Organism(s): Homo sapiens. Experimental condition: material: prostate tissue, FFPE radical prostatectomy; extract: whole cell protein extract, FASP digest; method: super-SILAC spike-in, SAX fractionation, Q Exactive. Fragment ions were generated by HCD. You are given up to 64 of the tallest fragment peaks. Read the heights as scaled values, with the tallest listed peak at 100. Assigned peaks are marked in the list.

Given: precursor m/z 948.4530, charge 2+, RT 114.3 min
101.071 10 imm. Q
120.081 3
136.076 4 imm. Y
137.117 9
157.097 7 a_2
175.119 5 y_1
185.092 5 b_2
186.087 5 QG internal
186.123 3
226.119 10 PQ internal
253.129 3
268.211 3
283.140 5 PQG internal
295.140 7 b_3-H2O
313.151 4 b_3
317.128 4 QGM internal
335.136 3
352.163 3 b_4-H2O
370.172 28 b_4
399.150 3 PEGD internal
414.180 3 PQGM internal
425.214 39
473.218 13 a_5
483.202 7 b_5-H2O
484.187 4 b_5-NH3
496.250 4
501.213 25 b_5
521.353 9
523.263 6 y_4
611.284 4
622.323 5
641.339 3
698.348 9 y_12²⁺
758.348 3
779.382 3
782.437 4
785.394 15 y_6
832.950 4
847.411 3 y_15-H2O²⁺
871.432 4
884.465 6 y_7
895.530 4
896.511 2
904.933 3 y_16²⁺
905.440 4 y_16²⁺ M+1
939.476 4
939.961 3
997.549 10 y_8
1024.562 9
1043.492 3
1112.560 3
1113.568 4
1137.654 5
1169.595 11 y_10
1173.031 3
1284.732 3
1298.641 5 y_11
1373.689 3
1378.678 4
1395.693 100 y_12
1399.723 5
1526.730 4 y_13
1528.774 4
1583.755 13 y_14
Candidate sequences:
1) SPQGMPEGDLVYVNYAR: 99%
Molecular formula: C83H126N22O27S; Theoretical neutral mass: 1894.8883 Da; Mass error: +1.6 ppm; Intensity explained: 68%; Bonds covered: 12 of 16; Source protein: Glutamate carboxypeptidase 2 (FOLH1, Q04609); Observed mass: 1894.891 Da